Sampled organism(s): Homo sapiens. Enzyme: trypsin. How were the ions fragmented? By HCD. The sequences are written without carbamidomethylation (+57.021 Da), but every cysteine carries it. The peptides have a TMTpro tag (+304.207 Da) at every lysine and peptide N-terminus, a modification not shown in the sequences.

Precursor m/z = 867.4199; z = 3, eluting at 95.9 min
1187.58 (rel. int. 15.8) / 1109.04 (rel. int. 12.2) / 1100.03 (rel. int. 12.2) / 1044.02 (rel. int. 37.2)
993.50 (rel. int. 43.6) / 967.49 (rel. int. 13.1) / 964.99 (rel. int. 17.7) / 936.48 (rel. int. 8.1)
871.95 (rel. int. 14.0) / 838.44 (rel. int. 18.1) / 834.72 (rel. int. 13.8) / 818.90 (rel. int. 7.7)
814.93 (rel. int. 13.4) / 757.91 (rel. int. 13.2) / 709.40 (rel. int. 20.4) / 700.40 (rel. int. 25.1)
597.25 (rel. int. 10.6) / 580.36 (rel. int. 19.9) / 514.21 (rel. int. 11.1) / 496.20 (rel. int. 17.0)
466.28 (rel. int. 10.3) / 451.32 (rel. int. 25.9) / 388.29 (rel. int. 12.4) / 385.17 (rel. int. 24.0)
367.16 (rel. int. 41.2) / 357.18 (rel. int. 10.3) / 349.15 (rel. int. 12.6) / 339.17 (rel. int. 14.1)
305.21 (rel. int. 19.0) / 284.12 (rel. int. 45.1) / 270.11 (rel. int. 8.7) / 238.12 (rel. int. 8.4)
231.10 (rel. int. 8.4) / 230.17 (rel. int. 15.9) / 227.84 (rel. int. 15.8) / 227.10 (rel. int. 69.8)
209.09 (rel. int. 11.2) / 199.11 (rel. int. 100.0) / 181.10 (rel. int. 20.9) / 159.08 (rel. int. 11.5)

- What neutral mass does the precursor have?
  Multiplying (m/z − 1.00728) by 3 gives a neutral mass of 2599.238 Da.

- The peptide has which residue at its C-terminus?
  Lysine, K.

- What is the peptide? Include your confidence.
  ET(ph)GGENNDKEEEEK - very high

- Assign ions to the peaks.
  [(451.32, "y1"), (580.36, "y2"), (709.40, "y3"), (838.44, "y4"), (967.49, "y5"), (700.40, "y6²⁺"), (757.91, "y7²⁺"), (814.93, "y8²⁺"), (871.95, "y9²⁺"), (936.48, "y10²⁺"), (964.99, "y11²⁺"), (993.50, "y12²⁺"), (305.21, "intact tag")]

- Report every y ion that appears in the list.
  y1, y2, y3, y4, y5, y6, y7, y8, y9, y10, y11 and y12.

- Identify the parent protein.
  Histone-lysine N-methyltransferase EZH2 (EZH2, Q15910), residues 387 to 400.

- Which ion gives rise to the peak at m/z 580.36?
  Identity of m/z 580.36: y2 - the last 2 residues (EK), charge 1+.

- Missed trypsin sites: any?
  The number of missed sites is 1: after K9.